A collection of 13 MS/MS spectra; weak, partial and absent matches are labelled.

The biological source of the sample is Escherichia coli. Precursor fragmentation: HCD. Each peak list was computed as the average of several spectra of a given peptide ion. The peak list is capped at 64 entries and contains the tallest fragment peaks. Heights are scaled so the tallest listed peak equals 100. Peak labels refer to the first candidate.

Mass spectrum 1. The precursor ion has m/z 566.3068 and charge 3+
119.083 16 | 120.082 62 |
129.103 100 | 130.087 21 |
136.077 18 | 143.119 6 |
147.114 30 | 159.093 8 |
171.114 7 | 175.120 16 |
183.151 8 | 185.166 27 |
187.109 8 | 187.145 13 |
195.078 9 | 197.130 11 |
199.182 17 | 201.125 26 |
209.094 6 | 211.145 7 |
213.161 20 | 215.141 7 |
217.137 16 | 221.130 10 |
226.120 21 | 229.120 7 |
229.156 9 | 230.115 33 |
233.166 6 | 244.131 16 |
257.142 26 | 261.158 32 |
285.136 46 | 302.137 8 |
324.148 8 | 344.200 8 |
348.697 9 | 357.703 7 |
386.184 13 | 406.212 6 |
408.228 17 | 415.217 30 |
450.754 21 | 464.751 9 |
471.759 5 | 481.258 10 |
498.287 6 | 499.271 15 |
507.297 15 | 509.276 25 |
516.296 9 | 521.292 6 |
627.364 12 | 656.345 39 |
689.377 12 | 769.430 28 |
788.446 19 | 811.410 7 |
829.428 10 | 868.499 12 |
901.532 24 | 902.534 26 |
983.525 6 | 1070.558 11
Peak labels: 120.08: imm. F | 129.10: y1-H2O | 130.09: y1-NH3 | 147.11: y1 | 185.17: internal VL-CO | 187.15: internal TL-CO | 197.13: internal TL-H2O | 213.16: internal VL | 215.14: internal TL | 244.13: y2-NH3 | 257.14: a2 | 261.16: y2 | 285.14: b2 | 302.14: internal SDV | 348.70: b6-H2O^2 | 357.70: b6^2 | 386.18: b3 | 406.21: b7-H2O^2 | 408.23: y3 | 415.22: b7^2 | 464.75: b8^2 | 481.26: b4-H2O | 499.27: b4 | 509.28: y4 | 521.29: b9^2 | 627.36: b5 | 656.35: y5 | 769.43: y6 | 811.41: b7-H2O | 829.43: b7 | 868.50: y7 | 983.53: y8 | 1070.56: y9
Best hit: HFTLKSDVLFTFNK
How sure: high, 99%

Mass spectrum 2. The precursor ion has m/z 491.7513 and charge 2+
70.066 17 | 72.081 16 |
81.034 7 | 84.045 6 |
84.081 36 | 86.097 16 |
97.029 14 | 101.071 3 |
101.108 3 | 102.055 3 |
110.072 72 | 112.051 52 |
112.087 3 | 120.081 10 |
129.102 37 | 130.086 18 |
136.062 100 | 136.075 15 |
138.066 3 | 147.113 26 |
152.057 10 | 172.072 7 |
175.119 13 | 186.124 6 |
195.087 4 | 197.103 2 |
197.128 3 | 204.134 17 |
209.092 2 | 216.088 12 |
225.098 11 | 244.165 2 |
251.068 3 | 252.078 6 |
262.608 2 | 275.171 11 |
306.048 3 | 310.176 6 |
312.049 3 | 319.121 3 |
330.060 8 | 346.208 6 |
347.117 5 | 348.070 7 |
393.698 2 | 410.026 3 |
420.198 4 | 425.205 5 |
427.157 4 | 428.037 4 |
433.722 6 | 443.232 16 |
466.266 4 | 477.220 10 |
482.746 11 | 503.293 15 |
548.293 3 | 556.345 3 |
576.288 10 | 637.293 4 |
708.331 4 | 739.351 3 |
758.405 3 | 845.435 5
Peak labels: 70.07: imm. P | 84.08: imm. K-NH3 | 86.10: imm. L/I | 101.11: imm. K | 110.07: imm. H | 129.10: y1-H2O | 130.09: y1-NH3 | 147.11: y1 | 186.12: y2-H2O | 197.10: a2 | 204.13: y2 | 225.10: b2 | 262.61: b5^2 | 275.17: y3 | 346.21: y4 | 427.16: b4 | 482.75: p-H2O^2 | 556.35: y6 | 637.29: b6 | 708.33: b7 | 758.41: y8 | 845.44: y9
Best hit: HSDSPLAAGK
How sure: high, 99%

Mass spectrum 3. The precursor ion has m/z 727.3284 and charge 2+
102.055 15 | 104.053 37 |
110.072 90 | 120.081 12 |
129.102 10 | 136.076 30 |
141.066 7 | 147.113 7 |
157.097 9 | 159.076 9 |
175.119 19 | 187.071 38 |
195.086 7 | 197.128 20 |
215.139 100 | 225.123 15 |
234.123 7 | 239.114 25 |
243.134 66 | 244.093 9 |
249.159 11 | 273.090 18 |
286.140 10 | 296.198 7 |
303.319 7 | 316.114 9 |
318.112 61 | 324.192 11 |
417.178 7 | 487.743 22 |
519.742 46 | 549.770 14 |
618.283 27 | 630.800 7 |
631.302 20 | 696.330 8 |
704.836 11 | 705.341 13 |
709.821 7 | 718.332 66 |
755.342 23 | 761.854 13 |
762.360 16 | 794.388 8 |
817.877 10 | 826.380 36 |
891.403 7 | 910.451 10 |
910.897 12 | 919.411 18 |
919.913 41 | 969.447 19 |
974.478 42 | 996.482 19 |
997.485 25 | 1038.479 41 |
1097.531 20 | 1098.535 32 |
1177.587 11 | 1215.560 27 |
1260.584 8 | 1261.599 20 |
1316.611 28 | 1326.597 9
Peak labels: 110.07: imm. H | 120.08: imm. F | 136.08: imm. Y | 175.12: y1 | 239.11: b2 | 718.33: p-H2O^2 | 1215.56: y9 | 1316.61: y10
Best hit: HTDN[Deamidated]NFWLSYR
How sure: low, 50%
Not ruled out: HTDNN[Deamidated]FWLSYR [low, 40%]

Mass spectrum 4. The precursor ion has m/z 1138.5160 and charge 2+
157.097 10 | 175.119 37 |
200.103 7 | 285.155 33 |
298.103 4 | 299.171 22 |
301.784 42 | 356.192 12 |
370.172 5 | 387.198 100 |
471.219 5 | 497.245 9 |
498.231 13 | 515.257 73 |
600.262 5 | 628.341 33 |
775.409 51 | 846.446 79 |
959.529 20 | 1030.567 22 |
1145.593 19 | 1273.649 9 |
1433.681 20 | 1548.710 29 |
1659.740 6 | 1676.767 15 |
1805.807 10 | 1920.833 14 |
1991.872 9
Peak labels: 157.10: b2 | 175.12: y1 | 200.10: internal QA | 285.16: b3 | 299.17: internal VQA | 356.19: b4 | 370.17: y3-NH3 | 387.20: y3 | 471.22: b5 | 497.25: y4-H2O | 498.23: y4-NH3 | 515.26: y4 | 600.26: b6 | 628.34: y5 | 775.41: y6 | 846.45: y7 | 959.53: y8 | 1030.57: y9 | 1145.59: y10 | 1273.65: y11 | 1433.68: y12 | 1548.71: y13 | 1659.74: y14-NH3 | 1676.77: y14 | 1805.81: y15 | 1920.83: y16 | 1991.87: y17
Best hit: GVQADEQDC[Carbamidomethyl]QDAIAFIQPDR
How sure: high, 99%

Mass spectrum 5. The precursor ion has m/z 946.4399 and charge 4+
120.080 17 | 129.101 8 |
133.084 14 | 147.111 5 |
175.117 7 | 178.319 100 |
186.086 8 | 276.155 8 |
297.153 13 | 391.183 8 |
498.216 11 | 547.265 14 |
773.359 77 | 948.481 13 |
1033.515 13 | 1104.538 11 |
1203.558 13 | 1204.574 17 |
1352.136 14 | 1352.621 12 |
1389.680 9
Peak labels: 120.08: imm. F | 129.10: y1-H2O | 147.11: y1 | 186.09: b2 | 276.16: y2 | 297.15: internal QPA | 391.18: y3 | 498.22: internal PEGVD | 547.27: y5 | 773.36: y7 | 1033.52: y9 | 1104.54: y10
Best hit: GQEGM[Oxidation]TFSTQPAGTPDTDWLADKDIAFLPEGVDEK
How sure: low, 60%

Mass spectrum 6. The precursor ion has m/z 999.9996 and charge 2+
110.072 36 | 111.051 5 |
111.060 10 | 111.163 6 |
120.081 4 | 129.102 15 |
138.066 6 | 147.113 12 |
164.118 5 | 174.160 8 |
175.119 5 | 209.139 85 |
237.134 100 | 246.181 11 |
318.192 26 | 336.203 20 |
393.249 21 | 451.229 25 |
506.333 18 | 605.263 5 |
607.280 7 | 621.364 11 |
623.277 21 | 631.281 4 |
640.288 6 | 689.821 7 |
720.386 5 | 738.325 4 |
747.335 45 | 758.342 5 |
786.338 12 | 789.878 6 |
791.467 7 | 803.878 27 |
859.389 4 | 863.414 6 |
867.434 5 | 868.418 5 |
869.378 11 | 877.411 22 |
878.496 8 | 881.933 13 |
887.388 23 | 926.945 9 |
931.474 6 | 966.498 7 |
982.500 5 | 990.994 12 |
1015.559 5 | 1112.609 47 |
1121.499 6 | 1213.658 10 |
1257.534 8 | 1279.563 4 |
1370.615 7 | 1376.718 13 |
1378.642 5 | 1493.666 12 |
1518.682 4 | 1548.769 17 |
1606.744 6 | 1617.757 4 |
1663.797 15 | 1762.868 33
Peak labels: 110.07: imm. H | 120.08: imm. F | 129.10: y1-H2O | 147.11: y1 | 209.14: a2 | 237.13: b2 | 246.18: y2 | 318.19: b3-H2O | 336.20: b3 | 393.25: y3 | 451.23: b4 | 506.33: y4 | 605.26: b6-H2O | 607.28: internal PHSAVD | 621.36: y5 | 623.28: b6 | 631.28: b12-H2O^2 | 640.29: b12^2 | 689.82: b13^2 | 738.33: b14-H2O^2 | 747.34: b14^2 | 758.34: a7 | 786.34: b7 | 791.47: y7 | 803.88: b15^2 | 859.39: a8 | 869.38: b8-H2O | 877.41: b16^2 | 878.50: y8 | 881.93: y16^2 | 887.39: b8 | 926.95: b17^2 | 931.47: y17^2 | 990.99: p-H2O^2 | 1015.56: y9 | 1112.61: y10 | 1121.50: b10 | 1213.66: y11 | 1279.56: b12 | 1376.72: y12 | 1378.64: b13 | 1493.67: b14 | 1548.77: y14 | 1606.74: b15 | 1663.80: y15 | 1762.87: y16
Best hit: HVVDGDYTPHSAVDIFVK
How sure: high, 99%

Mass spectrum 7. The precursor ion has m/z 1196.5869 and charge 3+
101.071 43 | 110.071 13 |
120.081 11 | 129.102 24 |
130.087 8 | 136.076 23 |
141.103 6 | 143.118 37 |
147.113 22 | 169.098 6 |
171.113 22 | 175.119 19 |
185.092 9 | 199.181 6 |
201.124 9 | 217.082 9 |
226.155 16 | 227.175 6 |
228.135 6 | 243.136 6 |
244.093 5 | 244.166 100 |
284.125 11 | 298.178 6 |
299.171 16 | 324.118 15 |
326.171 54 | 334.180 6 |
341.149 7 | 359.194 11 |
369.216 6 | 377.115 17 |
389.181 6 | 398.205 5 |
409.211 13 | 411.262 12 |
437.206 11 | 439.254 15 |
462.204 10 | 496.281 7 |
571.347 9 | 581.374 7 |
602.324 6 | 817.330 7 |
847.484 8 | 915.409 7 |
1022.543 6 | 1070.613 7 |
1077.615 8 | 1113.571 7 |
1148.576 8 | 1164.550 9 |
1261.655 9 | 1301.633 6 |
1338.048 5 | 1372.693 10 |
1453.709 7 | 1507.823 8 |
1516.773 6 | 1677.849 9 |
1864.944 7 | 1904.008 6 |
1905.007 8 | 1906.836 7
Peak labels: 101.07: imm. Q | 110.07: imm. H | 129.10: y1-H2O | 130.09: y1-NH3 | 136.08: imm. Y | 143.12: a2 | 147.11: y1 | 171.11: b2 | 226.16: y2-H2O | 244.17: y2 | 284.13: internal DAP | 299.17: b3 | 326.17: internal PDL | 341.15: internal QPD | 359.19: y3 | 389.18: internal PQY | 439.25: internal PDLI | 571.35: y5 | 602.32: internal PDLIY | 1070.61: y10
Best hit: GIQPDLIYTSEEADAPQYM[Oxidation]EHLGIETVLVDPK
How sure: low, 60%

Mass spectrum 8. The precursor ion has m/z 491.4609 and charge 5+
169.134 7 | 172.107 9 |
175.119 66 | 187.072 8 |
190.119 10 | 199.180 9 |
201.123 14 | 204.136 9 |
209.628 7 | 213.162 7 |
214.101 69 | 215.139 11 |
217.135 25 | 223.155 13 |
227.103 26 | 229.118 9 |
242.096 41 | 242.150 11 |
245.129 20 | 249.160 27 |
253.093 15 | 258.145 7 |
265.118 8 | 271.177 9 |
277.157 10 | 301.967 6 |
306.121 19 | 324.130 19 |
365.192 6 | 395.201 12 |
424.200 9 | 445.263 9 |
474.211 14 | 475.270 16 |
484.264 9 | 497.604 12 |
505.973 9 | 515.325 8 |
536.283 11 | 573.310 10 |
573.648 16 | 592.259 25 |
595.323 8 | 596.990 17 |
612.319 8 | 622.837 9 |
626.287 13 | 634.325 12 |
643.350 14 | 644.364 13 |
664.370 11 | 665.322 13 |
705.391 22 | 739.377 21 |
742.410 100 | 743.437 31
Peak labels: 175.12: y1 | 209.63: y3^2 | 253.09: b2 | 306.12: b3-H2O | 324.13: b3 | 365.19: internal GGLH | 497.60: y12^3 | 536.28: b5 | 573.31: y15^3 | 573.65: y15^3+i | 596.99: y16^3 | 612.32: y10-NH3^2 | 665.32: b6
Best hit: HDAVLEAGGLHIIGTERHESRR
How sure: fairly high, 90%

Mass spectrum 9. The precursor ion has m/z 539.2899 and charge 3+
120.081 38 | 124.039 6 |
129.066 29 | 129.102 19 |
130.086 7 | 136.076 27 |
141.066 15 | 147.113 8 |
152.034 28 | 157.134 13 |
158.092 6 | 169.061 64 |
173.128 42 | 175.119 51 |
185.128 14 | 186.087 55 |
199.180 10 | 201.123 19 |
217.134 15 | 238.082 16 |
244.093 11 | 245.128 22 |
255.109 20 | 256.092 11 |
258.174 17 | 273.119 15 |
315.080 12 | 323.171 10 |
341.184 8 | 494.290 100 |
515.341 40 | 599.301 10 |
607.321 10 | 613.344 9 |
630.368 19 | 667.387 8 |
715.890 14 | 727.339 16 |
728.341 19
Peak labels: 120.08: imm. F | 157.13: internal AL-CO | 158.09: a2 | 169.06: b2-NH3 | 173.13: internal SL-CO | 175.12: y1 | 185.13: internal AL | 186.09: b2 | 201.12: internal SL | 217.13: internal PF-CO | 244.09: internal QD | 245.13: internal PF | 255.11: b3-H2O | 256.09: b3-NH3 | 258.17: y4^2 | 273.12: b3 | 494.29: y8^2 | 515.34: y4 | 607.32: y10-NH3^2 | 613.34: y5-NH3 | 630.37: y5 | 715.89: y12^2
Best hit: GQSLQDPFLN[Deamidated]ALRR
How sure: fairly high, 90%

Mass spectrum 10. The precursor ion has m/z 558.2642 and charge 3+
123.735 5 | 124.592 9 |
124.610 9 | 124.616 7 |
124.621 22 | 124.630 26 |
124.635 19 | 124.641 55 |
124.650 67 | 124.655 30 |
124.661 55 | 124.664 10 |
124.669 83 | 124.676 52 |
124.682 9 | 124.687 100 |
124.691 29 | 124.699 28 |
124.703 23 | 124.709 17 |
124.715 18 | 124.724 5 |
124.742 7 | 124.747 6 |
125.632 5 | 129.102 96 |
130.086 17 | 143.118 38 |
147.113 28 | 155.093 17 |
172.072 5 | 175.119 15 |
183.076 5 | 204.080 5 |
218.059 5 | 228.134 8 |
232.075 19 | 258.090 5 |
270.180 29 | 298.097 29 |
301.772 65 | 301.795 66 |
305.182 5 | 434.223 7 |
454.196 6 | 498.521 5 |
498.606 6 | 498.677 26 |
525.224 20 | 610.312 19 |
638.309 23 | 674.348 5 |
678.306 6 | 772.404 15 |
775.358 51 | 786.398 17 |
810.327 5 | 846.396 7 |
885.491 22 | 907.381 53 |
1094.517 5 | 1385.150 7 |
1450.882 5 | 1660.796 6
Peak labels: 129.10: y1-H2O | 130.09: y1-NH3 | 147.11: y1 | 298.10: b2 | 305.18: y3 | 434.22: y4 | 454.20: y8^2 | 525.22: b5 | 610.31: a6 | 638.31: b6 | 810.33: y7 | 907.38: y8
Best hit: HC[Carbamidomethyl]GIGIKPC[Carbamidomethyl]SEEGTK
How sure: fairly high, 90%

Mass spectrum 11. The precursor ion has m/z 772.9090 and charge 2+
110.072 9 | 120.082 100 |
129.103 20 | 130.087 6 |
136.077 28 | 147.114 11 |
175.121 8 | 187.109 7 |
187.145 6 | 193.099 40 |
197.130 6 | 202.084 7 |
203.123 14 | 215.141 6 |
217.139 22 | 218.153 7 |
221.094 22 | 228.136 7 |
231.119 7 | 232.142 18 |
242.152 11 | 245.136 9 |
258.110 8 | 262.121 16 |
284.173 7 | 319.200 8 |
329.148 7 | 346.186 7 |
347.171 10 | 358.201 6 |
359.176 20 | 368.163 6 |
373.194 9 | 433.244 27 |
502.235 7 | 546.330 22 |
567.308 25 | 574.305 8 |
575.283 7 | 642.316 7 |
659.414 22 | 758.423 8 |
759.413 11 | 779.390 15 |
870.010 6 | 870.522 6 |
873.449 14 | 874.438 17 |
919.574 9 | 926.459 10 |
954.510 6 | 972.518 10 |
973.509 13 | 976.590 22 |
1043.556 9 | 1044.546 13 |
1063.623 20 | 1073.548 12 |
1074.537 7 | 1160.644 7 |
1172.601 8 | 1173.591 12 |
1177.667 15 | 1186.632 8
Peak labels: 120.08: imm. F | 129.10: y1-H2O | 130.09: y1-NH3 | 136.08: imm. Y | 147.11: y1 | 193.10: a2 | 202.08: internal NS | 218.15: y2 | 221.09: b2 | 228.14: internal IN | 262.12: internal FN | 319.20: y3 | 368.16: b3 | 433.24: y4 | 546.33: y5 | 659.41: y6 | 919.57: y8 | 976.59: y9 | 1063.62: y10 | 1160.64: y11-NH3 | 1177.67: y11
Best hit: GYFNSGFLLINTAK
How sure: high, 99%

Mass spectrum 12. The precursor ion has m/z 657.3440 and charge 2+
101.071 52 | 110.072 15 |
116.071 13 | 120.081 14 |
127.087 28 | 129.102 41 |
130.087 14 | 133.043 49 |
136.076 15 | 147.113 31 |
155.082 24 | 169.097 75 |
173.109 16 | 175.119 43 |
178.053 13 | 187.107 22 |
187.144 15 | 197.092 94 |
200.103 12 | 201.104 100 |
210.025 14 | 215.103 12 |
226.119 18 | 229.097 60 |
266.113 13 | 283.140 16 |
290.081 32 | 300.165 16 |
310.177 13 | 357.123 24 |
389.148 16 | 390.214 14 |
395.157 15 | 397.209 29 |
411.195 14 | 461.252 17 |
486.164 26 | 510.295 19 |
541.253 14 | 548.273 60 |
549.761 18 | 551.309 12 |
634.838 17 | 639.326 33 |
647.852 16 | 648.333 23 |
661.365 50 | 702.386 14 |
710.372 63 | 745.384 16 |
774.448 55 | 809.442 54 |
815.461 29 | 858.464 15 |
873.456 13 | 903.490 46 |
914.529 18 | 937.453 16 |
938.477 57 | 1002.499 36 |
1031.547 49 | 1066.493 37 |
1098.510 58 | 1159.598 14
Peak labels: 101.07: imm. Q | 127.09: a2 | 155.08: b2 | 175.12: y1 | 266.11: b3-NH3 | 283.14: b3 | 390.21: y3 | 411.20: b4 | 461.25: y4 | 548.27: y5 | 648.33: p-H2O^2 | 661.37: y6 | 774.45: y7 | 903.49: y8 | 1031.55: y9 | 1159.60: y10
Best hit: GPQQELLSASQR
How sure: high, 99%

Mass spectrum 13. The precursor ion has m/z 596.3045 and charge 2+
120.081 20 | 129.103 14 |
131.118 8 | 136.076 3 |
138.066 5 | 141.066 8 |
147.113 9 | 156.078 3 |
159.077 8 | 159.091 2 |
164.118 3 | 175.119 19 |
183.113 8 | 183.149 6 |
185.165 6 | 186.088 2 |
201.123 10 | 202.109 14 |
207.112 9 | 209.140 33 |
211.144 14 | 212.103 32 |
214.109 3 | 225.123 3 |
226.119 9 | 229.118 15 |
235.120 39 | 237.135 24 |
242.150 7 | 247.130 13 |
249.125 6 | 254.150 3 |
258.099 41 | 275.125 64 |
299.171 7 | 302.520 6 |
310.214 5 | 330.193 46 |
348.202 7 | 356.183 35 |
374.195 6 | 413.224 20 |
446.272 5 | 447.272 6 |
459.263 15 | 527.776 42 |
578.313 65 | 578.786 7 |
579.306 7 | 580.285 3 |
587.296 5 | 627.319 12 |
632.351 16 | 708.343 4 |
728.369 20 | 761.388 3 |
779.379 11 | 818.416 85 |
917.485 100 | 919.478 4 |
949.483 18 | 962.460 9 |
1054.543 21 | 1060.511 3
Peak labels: 141.07: internal AS-H2O | 159.08: internal AS | 159.09: imm. W | 175.12: y1 | 183.11: internal SL-H2O | 201.12: internal SL | 209.14: internal HV-CO | 237.14: internal HV | 247.13: a2 | 275.13: b2 | 356.18: b3-H2O | 374.20: b3 | 446.27: y4 | 527.78: y9^2 | 587.30: p-H2O^2 | 632.35: y5 | 761.39: y6 | 818.42: y7 | 917.49: y8 | 1054.54: y9
Best hit: HHVGEWASLR
How sure: high, 99%